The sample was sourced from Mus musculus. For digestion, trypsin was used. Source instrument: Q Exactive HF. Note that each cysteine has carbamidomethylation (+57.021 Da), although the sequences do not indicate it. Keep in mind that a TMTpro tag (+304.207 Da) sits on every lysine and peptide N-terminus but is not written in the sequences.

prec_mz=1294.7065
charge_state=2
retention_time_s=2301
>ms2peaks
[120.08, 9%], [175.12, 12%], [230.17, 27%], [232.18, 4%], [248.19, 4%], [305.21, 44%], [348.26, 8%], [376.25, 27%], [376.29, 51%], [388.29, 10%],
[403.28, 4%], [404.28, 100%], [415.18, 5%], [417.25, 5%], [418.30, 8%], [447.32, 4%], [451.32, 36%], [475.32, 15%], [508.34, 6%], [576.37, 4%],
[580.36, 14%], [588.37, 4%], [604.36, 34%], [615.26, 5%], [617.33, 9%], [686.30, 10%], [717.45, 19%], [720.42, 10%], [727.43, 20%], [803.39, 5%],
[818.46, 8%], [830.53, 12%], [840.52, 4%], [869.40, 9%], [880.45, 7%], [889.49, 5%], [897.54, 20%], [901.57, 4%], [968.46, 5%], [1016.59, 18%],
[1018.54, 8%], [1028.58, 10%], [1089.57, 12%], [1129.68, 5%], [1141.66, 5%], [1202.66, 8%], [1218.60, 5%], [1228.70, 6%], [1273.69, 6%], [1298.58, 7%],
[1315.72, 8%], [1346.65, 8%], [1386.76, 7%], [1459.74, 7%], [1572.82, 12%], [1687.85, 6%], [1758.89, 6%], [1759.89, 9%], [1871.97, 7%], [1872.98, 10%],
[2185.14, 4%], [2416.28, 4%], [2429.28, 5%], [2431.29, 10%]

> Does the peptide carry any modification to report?
No modification to report.

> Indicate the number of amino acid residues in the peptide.
Residue count: 21.

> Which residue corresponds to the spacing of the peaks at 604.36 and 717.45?
The peaks are 113.09 apart, matching leucine or isoleucine (L/I) with residue mass 113.08.

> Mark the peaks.
175.12 is y1, 305.21 is cleaved tag, 348.26 is a1, 376.25 is b1, 417.25 is y3, 447.32 is a2, 475.32 is b2, 576.37 is a3, 604.36 is b3, 617.33 is y5, 717.45 is b4, 803.39 is y7, 830.53 is b5, 901.57 is b6, 1016.59 is b7, 1129.68 is b8, 1218.60 is y11, 1346.65 is y12, 1459.74 is y13, 1572.82 is y14, 1687.85 is y15, 1758.89 is y16, 1759.89 is y16 isotope, 1871.97 is y17, 1872.98 is y17 isotope

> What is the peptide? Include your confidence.
AVEILADIIQNSTLGEAEIER (high, 99%)
Likely interfering peptide: VPSTEAEALASSLMGLFEK, charge 2, m/z 1294.71; its peaks: 451.32 is y1, 580.36 is y2, 588.37 is b3, 727.43 is y3, 818.46 is b5, 840.52 is y4, 889.49 is b6, 897.54 is y5, 1018.54 is b7, 1028.58 is y6, 1089.57 is b8, 1141.66 is y7, 1202.66 is b9, 1228.70 is y8, 1273.69 is b10, 1315.72 is y9, 1386.76 is y10, 2185.14 is y18